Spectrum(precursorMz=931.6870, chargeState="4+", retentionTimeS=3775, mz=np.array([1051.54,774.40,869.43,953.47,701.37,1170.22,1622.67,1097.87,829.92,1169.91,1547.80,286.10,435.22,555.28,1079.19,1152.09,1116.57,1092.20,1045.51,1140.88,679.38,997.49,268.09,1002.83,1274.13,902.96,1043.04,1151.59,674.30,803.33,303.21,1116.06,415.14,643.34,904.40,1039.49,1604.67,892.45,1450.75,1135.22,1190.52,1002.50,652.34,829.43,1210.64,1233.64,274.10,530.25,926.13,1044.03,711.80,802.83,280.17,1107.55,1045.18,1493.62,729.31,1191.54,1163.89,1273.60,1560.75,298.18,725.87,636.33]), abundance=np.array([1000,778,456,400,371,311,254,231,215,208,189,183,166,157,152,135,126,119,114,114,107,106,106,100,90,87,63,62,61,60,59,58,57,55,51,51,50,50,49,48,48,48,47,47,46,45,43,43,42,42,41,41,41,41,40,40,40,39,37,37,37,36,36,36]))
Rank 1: DTSEGTQTETKDEAEPVTEQPPKEVQPELHSMR
Est. probability: 0.99
Modifications: none
Formula: C154H247N43O62S
Error: -0.8 ppm
Protein: Enoyl reductase (ER) domain-containing protein (NEMVEDRAFT_v1g86996, A7RMP3)
Ion assignments:
y4 530.25
y5 643.34
y7 869.43
y7^2 435.22
y8 997.49
y12 1450.75
y12^2 725.87
y13 1547.80
y13^2 774.40
y15^2 902.96
y16^2 953.47
y18^2 1051.54
y18^3 701.37
y19^2 1116.06
y20^2 1151.59
y22^2 1273.60
y26^3 1002.50
y27^3 1045.18
y29^3 1097.87
y30^3 1140.88
y31^3 1169.91
b13^2 711.80
b14 1493.62
b15 1622.67
y14-H2O^2 829.43
y14-NH3^2 829.92
y18-NH3^2 1043.04
y19-NH3^2 1107.55
b3-H2O 286.10
b4-H2O 415.14
b15-H2O 1604.67
b15-H2O^2 802.83
b15-NH3^2 803.33
internal SEG 274.10
internal PVT-H2O 280.17
internal PVT 298.18
internal PVTEQ 555.28
internal PPKEVQ 679.38
y26^3+i 1002.83
y19^2+i 1116.57
y20^2+i 1152.09

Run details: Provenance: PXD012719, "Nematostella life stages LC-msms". The material is from Nematostella vectensis. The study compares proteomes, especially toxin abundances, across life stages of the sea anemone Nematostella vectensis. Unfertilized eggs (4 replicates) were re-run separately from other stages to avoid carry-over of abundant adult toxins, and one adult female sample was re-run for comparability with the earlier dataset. The digest was prepared with trypsin. Note that the data were acquired on Q Exactive with HCD fragmentation.